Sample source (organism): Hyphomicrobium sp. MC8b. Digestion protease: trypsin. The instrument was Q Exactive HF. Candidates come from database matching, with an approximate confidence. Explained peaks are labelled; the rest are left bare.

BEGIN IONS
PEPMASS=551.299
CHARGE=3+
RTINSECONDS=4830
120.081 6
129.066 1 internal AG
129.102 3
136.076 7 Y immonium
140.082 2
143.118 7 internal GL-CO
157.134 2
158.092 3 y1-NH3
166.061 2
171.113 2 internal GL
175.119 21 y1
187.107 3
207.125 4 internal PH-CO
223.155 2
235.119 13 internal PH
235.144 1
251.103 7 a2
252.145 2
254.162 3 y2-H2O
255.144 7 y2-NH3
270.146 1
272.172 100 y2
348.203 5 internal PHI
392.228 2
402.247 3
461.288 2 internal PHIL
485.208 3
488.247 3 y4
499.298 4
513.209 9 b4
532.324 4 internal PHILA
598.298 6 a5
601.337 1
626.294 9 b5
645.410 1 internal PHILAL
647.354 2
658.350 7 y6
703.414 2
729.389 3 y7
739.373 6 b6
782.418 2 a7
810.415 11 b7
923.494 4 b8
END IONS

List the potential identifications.
DYPHILALAGLTDPR (confident)

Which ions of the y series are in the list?
y1, y2, y4, y6 and y7.

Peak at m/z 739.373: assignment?
m/z 739.373 corresponds to b6, i.e. the first 6 residues (DYPHIL), charge 1+.

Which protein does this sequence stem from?
Oligopeptidase B (SAMN04488557_1449, A0A1I7NBA0, Hyphomicrobium facile), residues 644 to 658.

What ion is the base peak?
The peak at m/z 272.172 is y2: the last 2 residues (PR), charge 1+.